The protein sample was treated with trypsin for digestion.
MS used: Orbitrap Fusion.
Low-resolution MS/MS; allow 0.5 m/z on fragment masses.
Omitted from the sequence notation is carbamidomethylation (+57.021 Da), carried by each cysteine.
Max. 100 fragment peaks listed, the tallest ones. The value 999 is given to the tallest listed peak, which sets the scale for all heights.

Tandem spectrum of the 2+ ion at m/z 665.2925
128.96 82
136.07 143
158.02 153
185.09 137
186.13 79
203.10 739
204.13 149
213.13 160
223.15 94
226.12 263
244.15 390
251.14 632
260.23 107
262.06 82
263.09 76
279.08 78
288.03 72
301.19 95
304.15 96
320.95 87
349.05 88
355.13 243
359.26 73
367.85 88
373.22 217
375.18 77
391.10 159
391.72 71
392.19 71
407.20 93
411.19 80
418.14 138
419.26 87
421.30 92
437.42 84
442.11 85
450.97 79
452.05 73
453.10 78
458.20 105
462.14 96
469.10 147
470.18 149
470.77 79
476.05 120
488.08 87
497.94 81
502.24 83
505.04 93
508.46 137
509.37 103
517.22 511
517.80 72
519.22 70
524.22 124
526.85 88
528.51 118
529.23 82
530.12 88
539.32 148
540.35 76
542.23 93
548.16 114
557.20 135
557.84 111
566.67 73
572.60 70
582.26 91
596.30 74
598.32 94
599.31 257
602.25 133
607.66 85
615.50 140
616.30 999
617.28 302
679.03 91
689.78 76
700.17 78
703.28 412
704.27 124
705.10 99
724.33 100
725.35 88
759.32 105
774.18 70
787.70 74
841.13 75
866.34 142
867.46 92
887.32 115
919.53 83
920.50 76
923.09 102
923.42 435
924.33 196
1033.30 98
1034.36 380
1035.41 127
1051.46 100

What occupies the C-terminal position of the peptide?
K (lysine).

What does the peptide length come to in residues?
It has 11 residues.

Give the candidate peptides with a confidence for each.
  FMQGYSPQEDK (confidence 99%)

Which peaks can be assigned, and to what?
616.30 = y5, 251.14 = a2, 517.22 = y9-H2O++, 923.42 = y8, 703.28 = y6, 1034.36 = y9-NH3, 617.28 = y5 isotope, 924.33 = y8 isotope, 391.10 = y3, 136.07 = Imm-Y, 866.34 = y7, 1035.41 = y9-NH3 isotope, 704.27 = y6 isotope, 1051.46 = y9, 462.14 = y8++, 407.20 = b3, 867.46 = y7 isotope, 262.06 = y2, 279.08 = b2, 519.22 = y4

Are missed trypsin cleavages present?
Missed sites: 0.

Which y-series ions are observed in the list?
y2, y3, y4, y5, y6, y7, y8 and y9.